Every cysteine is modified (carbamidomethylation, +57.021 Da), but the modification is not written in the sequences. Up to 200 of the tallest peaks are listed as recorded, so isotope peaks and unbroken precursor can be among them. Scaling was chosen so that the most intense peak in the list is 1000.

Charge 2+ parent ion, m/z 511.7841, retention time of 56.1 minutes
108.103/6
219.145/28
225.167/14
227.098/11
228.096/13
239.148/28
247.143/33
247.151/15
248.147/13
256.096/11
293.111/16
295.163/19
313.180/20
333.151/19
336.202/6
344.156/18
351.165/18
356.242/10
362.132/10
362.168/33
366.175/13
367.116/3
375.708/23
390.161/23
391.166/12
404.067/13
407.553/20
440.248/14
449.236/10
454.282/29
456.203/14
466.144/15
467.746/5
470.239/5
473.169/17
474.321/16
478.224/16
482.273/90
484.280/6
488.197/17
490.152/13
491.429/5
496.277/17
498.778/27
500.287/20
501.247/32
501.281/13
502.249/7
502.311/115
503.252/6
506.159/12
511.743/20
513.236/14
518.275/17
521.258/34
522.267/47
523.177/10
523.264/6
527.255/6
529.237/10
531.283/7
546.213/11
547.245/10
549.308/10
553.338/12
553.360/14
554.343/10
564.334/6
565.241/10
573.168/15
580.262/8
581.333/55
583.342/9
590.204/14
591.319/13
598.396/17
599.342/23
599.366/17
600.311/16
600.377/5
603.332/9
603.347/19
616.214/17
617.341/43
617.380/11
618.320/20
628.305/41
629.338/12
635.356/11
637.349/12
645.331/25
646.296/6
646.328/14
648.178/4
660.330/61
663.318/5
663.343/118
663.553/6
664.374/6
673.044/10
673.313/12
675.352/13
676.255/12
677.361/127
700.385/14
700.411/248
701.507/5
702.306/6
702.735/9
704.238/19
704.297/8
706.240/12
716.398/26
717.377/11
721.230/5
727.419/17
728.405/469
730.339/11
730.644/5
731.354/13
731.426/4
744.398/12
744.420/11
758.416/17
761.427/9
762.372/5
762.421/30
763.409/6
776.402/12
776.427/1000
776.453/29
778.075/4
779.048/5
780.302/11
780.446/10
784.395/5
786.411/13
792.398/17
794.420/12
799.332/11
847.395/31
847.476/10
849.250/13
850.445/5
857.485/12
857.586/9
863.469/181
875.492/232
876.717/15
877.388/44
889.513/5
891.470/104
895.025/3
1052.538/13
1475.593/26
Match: FVVRPEYI
P(correct): 99%
Other candidates: none
Modifications: none; Monoisotopic mass: 1021.5597 Da; Error: -5.9 ppm; Share of listed intensity explained: 59%; Bonds covered: 7 of 7; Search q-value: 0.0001; Measured neutral mass: 1021.554 Da; Order not shown by the fragments: none
Ion assignments: 776.427: y6+, 728.405: b6+, 700.411: a6+, 875.492: y7+, 863.469: a7+, 677.361: y5+, 502.311: b4+, 891.470: b7+, 482.273: internal-VRPE, 660.330: y5-NH3+, 521.258: y4+, 247.143: b2+, 219.145: a2+, 390.161: internal-PEY, 295.163: y2+, 599.366: b5+, 758.416: y6-H2O+, 293.111: internal-EY, 474.321: a4+, 248.147: b2+ 13C, 391.166: internal-PEY 13C, 857.485: y7-H2O+

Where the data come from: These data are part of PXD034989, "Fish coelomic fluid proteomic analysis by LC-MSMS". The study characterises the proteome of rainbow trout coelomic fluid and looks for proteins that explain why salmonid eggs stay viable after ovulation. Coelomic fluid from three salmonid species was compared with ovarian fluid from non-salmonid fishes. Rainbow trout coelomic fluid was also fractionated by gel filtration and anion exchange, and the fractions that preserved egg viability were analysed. The digestion used trypsin. The spectra were recorded on timsTOF Pro.